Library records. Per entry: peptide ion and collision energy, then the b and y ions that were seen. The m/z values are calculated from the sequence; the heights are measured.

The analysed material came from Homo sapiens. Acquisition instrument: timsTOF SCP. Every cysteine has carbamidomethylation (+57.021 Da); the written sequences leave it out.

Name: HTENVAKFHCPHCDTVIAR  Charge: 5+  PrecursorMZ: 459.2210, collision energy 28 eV
239.114 [6943] b2
246.156 [1294] y2
359.240 [10000] y3
458.309 [1647] y4
482.199 [1412] b4
486.240 [2354] y8++
532.767 [3293] b9++
559.356 [3823] y5
581.268 [3352] b5
652.305 [3823] b6
674.383 [1941] y6
729.838 [4883] b12++
834.414 [1941] y7
927.468 [2471] b8
1064.527 [529] b9
1224.558 [2588] b10

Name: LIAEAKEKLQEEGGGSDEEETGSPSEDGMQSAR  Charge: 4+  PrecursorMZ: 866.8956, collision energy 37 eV
333.188 [8281] y3
461.247 [10000] y4
498.292 [5698] b5
539.235 [6450] y10++
582.751 [4946] y11++
592.287 [6987] y5
649.309 [5591] y6
691.880 [2795] b12++
755.430 [5591] b7
764.336 [2688] y7
790.828 [2581] y15++
878.442 [6450] b17++
883.525 [2581] b8
893.378 [4194] y8
980.410 [3225] y9
996.609 [1183] b9
1077.463 [968] y10
1151.040 [6880] b22++

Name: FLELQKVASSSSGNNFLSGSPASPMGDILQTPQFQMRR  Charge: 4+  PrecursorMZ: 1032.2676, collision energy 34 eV
390.202 [4456] b3
481.753 [8042] y7++
503.286 [4348] b4
552.308 [10000] b10++
631.345 [7500] b5
709.390 [4783] y11++
724.873 [4673] b14++
759.440 [3804] b6
781.894 [7280] b15++
855.428 [4565] b16++
858.508 [4456] b7
909.461 [7065] y15++
911.970 [4131] b17++
929.545 [2717] b8
955.486 [5000] b18++
962.499 [8262] y7
988.496 [6738] y17++
1016.578 [978] b9
1027.513 [5435] b20++
1037.022 [2391] y18++
1080.538 [4131] y19++
1103.609 [2717] b10
1109.049 [2391] y20++
1111.558 [9565] b22++
1152.565 [5435] y21++
1155.074 [10000] b23++
1190.642 [3152] b11
1209.107 [5000] y22++

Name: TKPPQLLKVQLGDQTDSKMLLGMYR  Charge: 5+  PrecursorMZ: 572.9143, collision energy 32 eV
230.150 [5605] b2
235.115 [5825] y3++
338.182 [7690] y2
469.223 [10000] y3
526.244 [8022] y4
552.314 [5054] b5
639.328 [3516] y5
752.412 [4285] y6
824.475 [2307] b15++
864.426 [6045] y15++
883.453 [3955] y7

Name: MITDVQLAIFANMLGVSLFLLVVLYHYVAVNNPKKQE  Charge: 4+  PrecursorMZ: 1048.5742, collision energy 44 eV
560.275 [3465] b5
629.362 [8396] y5
688.333 [3199] b6
985.539 [10000] b9

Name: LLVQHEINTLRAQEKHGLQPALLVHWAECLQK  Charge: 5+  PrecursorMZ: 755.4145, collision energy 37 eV
227.175 [7520] b2
326.244 [4888] b3
388.255 [3384] y3
454.302 [3459] b4
536.256 [6689] y8++
548.286 [3684] y4
585.790 [5938] y9++
591.361 [4963] b5
642.332 [7593] y10++
677.329 [3684] y5
698.874 [7441] y11++
720.404 [4661] b6
734.392 [10000] y12++
748.366 [2632] y6
782.919 [6167] y13++
823.455 [2632] b14++
833.488 [2781] b7
932.001 [3909] y16++
934.445 [1804] y7
947.531 [3008] b8
1071.504 [4587] y8
1153.640 [1954] b20++

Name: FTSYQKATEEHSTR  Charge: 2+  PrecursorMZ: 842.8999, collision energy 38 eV
249.123 [8867] b2
276.167 [9175] y2
336.155 [10000] b3
363.199 [6289] y3
500.258 [5669] y4
755.372 [2166] b6
758.343 [6392] y6
826.409 [4021] b7
859.390 [5361] y7
930.428 [3711] y8

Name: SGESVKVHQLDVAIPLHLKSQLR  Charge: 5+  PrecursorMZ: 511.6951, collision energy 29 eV
274.103 [2793] b3
344.187 [2279] b7++
361.135 [4192] b4
412.717 [6616] b8++
441.269 [4265] y7++
476.746 [3457] b9++
497.811 [5293] y8++
503.294 [2942] y4
546.338 [10000] y9++
590.801 [8677] b11++
631.389 [3750] y5
638.398 [1838] y11++
640.336 [7354] b12++
675.854 [4927] b13++
687.367 [1471] b7
744.473 [3677] y6
824.426 [2133] b8
881.532 [3235] y7
994.616 [3604] y8
1091.668 [2059] y9

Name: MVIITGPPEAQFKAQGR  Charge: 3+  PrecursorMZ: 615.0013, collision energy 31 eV
231.116 [2942] b2
232.140 [1553] y2
344.200 [5015] b3
360.199 [1663] y3
417.733 [2808] y7++
431.236 [2452] y4
453.251 [5342] y8++
457.284 [1172] b4
558.332 [1254] b5
559.331 [3105] y5
566.299 [2725] y10++
614.825 [6377] y11++
615.353 [3352] b6
643.336 [6675] y12++
693.860 [10000] y13++
706.399 [1663] y6
742.403 [1689] b14++
750.402 [7900] y14++
806.944 [2561] y15++
834.458 [2316] y7
856.478 [1063] y16++
905.495 [2698] y8
1034.538 [709] y9
1131.591 [1281] y10
1137.597 [599] b11
1386.712 [572] y13

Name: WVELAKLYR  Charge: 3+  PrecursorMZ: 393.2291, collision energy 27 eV
338.182 [4690] y2
382.245 [4294] y6++
451.266 [10000] y3
579.361 [3276] y4
650.398 [2542] y5
763.482 [1978] y6
892.525 [2317] y7

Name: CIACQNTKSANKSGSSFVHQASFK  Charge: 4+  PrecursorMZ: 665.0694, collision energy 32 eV
274.122 [3496] b2
381.213 [3203] y3
452.250 [9805] y4
505.190 [4465] b4
525.772 [4951] y9++
580.309 [4077] y5
597.799 [10000] y11++
633.248 [4175] b5
641.315 [6699] y12++
717.368 [5728] y6
747.291 [4465] b6
760.851 [5532] b14++
762.384 [2717] y14++
797.902 [4370] y15++
816.436 [9224] y7
841.418 [6216] y16++
847.883 [5630] b16++
905.466 [6309] y17++
1013.011 [5630] y19++
1050.537 [4661] y9

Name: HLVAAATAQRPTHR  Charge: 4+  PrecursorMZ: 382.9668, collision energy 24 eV
251.150 [3684] b2
333.693 [5791] y5++
350.219 [8647] b3
397.723 [6167] y6++
413.226 [2781] y3
421.256 [1354] b4
433.241 [6768] y7++
483.765 [3608] y8++
492.293 [2406] b5
510.278 [3533] y4
510.291 [6919] b10++
519.284 [10000] y9++
590.321 [3533] y11++
664.378 [4285] b7
666.379 [4060] y5

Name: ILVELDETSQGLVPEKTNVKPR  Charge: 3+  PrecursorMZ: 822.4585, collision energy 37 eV
227.175 [4966] b2
326.244 [3113] b3
400.267 [3113] y3
455.286 [1324] b4
534.812 [10000] y9++
568.370 [4304] b5
584.346 [3445] y10++
613.378 [3906] y5
669.399 [4238] y12++
683.397 [4768] b6
714.426 [3113] y6
776.944 [3643] y14++
812.440 [1655] b7
827.468 [3179] y15++
842.521 [3113] y7
913.488 [2450] b8
949.503 [4636] y17++
1000.520 [1458] b9
1006.045 [2119] y18++
1068.616 [6426] y9
1070.566 [3445] y19++
1120.100 [4834] y20++
1167.684 [1523] y10
1185.600 [3511] b11